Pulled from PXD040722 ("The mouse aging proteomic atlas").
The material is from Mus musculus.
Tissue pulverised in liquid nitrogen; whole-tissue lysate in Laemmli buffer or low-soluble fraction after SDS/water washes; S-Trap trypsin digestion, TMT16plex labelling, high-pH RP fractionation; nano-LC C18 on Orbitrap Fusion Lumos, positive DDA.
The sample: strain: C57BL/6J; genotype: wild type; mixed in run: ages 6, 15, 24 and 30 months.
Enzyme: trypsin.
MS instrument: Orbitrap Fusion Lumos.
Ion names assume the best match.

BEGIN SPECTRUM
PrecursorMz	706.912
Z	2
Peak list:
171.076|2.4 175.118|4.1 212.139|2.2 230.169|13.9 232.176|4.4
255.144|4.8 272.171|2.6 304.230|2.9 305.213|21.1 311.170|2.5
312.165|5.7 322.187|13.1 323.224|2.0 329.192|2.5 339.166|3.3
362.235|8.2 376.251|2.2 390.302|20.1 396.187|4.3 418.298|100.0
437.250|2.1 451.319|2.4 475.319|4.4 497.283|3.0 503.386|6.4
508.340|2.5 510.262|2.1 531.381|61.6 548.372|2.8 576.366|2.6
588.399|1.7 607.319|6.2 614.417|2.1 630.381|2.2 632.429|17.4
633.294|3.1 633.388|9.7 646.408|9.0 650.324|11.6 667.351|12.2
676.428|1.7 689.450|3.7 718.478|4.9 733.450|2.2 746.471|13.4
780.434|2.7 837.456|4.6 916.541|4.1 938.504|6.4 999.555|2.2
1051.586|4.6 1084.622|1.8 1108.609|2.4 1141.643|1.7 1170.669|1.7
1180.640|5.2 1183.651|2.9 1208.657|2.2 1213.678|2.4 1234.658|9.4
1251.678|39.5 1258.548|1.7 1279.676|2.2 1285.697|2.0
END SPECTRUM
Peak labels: y1 +R at 175.118 | y2 +P at 272.171 | y3 +G at 329.192 | y5 +PA at 497.283 | y7 +P[+15.9949]G at 667.351 | y8 +L at 780.434 | y9 +G at 837.456 | y10 +T at 938.504 | y11 +L at 1051.586 | b1 +[+304.2071]-G at 362.235 | b2 +L at 475.319 | b3 +T at 576.366 | b4 +G at 633.388 | b5 +L at 746.471 | b7 +P[+15.9949]G at 916.541 | b9 +PA at 1084.622 | b10 +G at 1141.643 | y2-NH3 at 255.144 | y3-NH3 at 312.165 | y7-NH3 at 650.324 | a3 at 548.372 | a5 at 718.478 | int(P[+15.9949]GPA) at 339.166 | int(P[+15.9949]GPAG) at 396.187 | whole tag at 305.213
Candidates:
1. [+304.2071]-GLTGLP[+15.9949]GPAGPR (75%)
2. another sequence or form (25%)
Observed mass: 1411.809 Da